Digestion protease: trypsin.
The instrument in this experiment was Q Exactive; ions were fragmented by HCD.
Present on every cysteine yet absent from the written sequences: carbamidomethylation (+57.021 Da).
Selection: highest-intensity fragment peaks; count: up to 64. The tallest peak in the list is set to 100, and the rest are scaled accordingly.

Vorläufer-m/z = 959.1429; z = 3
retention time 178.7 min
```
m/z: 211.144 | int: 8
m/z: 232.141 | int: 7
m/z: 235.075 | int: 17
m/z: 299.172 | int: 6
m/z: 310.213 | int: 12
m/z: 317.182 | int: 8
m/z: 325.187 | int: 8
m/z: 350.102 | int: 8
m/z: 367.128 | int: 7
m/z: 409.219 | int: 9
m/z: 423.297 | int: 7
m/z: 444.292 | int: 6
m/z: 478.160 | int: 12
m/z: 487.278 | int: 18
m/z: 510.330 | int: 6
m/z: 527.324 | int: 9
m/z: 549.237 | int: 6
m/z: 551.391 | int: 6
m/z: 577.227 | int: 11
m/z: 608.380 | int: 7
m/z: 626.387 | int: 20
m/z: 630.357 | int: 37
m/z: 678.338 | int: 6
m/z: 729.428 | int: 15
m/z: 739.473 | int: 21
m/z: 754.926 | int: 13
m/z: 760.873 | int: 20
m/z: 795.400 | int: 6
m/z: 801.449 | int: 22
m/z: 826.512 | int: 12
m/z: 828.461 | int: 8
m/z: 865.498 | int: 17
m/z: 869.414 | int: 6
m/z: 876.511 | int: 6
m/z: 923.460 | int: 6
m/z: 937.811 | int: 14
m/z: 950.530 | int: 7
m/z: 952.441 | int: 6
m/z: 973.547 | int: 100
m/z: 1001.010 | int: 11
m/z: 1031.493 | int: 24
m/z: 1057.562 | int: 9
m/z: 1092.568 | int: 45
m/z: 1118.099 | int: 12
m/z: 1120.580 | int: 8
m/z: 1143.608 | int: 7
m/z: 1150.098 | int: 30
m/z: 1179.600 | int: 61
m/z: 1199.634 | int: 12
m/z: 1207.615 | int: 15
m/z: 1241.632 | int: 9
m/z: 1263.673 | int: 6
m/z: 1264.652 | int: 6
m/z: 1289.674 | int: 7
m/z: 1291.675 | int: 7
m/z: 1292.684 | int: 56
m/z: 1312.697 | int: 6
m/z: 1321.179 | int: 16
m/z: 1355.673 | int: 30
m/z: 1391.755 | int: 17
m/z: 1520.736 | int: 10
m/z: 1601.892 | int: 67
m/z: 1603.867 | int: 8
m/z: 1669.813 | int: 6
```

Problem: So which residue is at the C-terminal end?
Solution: Arginine, R.

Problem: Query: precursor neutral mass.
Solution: From (m/z − 1.00728) × 3 we get 2874.407 Da.

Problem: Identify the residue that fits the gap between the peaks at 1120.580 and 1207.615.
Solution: Peak-to-peak difference 87.035; matches serine (S), residue mass 87.032.

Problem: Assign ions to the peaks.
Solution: y2 +GR = 232.141, y4 +VL = 444.292, y6 +GE = 630.357, y7 +V = 729.428, y9 +PF = 973.547, y9(2+) = 487.278, y10 +M[+15.9949] = 1120.580, y11 +S = 1207.615, y14 +PSE = 1520.736, y14(2+) = 760.873, y18(2+) = 1001.010, y19(2+) +L = 1057.562, y21(2+) +NA = 1150.098, y22(2+) +V = 1199.634, y23(2+) +Q = 1263.673, y24(2+) +D = 1321.179, b2 +SM[+15.9949] = 235.075, b3 +D = 350.102, b4 +Q = 478.160, b5 +V = 577.227, b9 = 1031.493, b11 +PL = 1241.632, b12 +N = 1355.673, b12(2+) = 678.338, y21-CH4SO(2+) = 1118.099, b12-CH4SO = 1291.675, b16-H2O(2+) = 869.414, a5 = 549.237, parent-CH4SO(3+) = 937.811, internal PL = 211.144, internal NAL = 299.172, internal PLN = 325.187

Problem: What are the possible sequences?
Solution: SM[+15.9949]DQVNALRPLNPSESM[+15.9949]PFVGEVLGR
Assignment confidence: 0.99
Lower-ranked matches: none close